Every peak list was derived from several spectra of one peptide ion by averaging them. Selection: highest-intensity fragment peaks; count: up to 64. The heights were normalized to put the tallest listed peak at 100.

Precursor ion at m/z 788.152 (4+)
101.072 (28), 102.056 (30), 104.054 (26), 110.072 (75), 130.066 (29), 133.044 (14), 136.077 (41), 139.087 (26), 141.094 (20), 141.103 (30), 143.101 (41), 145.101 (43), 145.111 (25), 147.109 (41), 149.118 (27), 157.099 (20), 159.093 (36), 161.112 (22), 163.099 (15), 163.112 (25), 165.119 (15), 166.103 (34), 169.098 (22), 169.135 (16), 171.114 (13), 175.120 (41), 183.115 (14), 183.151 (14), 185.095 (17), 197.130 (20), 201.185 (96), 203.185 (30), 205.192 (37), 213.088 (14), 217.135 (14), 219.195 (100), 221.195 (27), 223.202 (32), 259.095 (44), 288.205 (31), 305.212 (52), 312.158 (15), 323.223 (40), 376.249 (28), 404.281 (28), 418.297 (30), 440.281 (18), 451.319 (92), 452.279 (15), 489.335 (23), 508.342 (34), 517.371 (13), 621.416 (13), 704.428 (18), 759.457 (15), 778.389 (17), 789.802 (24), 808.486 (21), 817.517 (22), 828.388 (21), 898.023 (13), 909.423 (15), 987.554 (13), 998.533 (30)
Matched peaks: 451.319 y1, 508.342 y2, 621.416 y3, 828.388 b12 2+, 102.056 immonium E, 104.054 immonium M, 110.072 immonium H, 133.044 immonium C(cam), 136.077 immonium Y, 305.212 tag ion
Top hit: [iTRAQ8plex]-EIGYVHSDMGFDANSC[Carbamidomethyl]AVLSAIGK[iTRAQ8plex]
Conf.: about even

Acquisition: The sample under study is from Escherichia coli. MS2 fragmentation method: HCD.